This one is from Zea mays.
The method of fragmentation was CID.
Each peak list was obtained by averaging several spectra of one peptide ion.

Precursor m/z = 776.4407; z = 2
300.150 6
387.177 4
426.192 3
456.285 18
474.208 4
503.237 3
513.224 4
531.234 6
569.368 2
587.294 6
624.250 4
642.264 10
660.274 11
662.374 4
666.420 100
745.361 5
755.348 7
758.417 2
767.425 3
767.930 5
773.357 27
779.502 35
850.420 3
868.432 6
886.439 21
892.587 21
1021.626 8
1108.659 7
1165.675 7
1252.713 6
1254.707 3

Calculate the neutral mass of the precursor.
1550.867 Da. Working: subtract the proton mass 1.00728 from the m/z, then multiply by 2.

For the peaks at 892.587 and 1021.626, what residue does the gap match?
The difference is 129.039, which corresponds to glutamate (E), residue mass 129.043.

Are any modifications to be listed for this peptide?
No reportable modification.

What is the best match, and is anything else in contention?
  DLASGSELLPLPALR [0.99]

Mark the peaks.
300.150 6 b3
387.177 4 b4
426.192 3 b5-H2O
456.285 18 y4
474.208 4 unknown
503.237 3 a6
513.224 4 b6-H2O
531.234 6 b6
569.368 2 y5
587.294 6 unknown
624.250 4 unknown
642.264 10 b7-H2O
660.274 11 b7
662.374 4 y13++
666.420 100 y6
745.361 5 a8
755.348 7 b8-H2O
758.417 2 unknown
767.425 3 precursor-H2O++
767.930 5 precursor-H2O++ 13C
773.357 27 b8
779.502 35 y7
850.420 3 unknown
868.432 6 b9-H2O
886.439 21 b9
892.587 21 y8
1021.626 8 y9
1108.659 7 y10
1165.675 7 y11
1252.713 6 y12
1254.707 3 unknown

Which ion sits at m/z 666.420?
Peak m/z 666.420 -> y6: the last 6 residues (PLPALR), charge 1+.